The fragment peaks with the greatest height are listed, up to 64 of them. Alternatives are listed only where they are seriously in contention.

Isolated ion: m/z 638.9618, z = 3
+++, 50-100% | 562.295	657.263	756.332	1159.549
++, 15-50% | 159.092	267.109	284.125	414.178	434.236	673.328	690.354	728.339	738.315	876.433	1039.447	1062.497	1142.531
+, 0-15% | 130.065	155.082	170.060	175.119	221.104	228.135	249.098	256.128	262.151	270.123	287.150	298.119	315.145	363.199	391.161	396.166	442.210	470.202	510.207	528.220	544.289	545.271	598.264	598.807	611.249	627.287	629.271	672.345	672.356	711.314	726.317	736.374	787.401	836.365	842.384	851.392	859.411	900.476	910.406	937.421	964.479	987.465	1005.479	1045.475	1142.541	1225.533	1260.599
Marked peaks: 175.119 = y1; 262.151 = y2; 363.199 = y3; 434.236 = y4; 562.295 = y5; 690.354 = y6; 876.433 = y7; 1005.479 = y8; 1062.497 = y9; 1159.549 = y10; 267.109 = b2; 414.178 = b3; 528.220 = b4; 657.263 = b5; 756.332 = b6; 910.406 = b8; 1039.447 = b9; 1225.533 = b10; 544.289 = y5-18; 545.271 = y5-17; 672.345 = y6-18; 673.328 = y6-17; 859.411 = y7-17; 987.465 = y8-18; 1045.475 = y9-17; 1142.531 = y10-17; 249.098 = b2-18; 396.166 = b3-18; 510.207 = b4-18; 738.315 = b6-18; 836.365 = b7-17; 629.271 = a5; 728.339 = a6; 155.082 = PG internal; 284.125 = PGE internal; 287.150 = WQ-28 internal; 315.145 = WQ internal; 391.161 = FNE internal; 470.202 = PGEW internal; 598.264 = PGEWQ internal; 726.317 = PGEWQQ internal; 159.092 = immonium W
Call: EHFNEVPGEWQQATSR
Posterior probability: 99%
Alternative assignments: none found
Mass error: -1.1 ppm | Explained intensity: 88% | Cleavages seen: 14 of 15 | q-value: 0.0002 | Species: Trichoplusia ni | Measured neutral mass: 1913.864 Da | Residues the ladder does not order: E1-H2

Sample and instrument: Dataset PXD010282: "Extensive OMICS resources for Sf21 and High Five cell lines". The study's record names Spodoptera frugiperda and Trichoplusia ni. Recorded for this sample: strain: High Five; material: cells; extract: tryptic peptides, high pH reversed-phase prefractionated; method: MaxQuant Andromeda peak list, HCD FTMS. enzyme=trypsin. Fragment peaks have been charge-reduced to 1+ wherever their charge could be determined.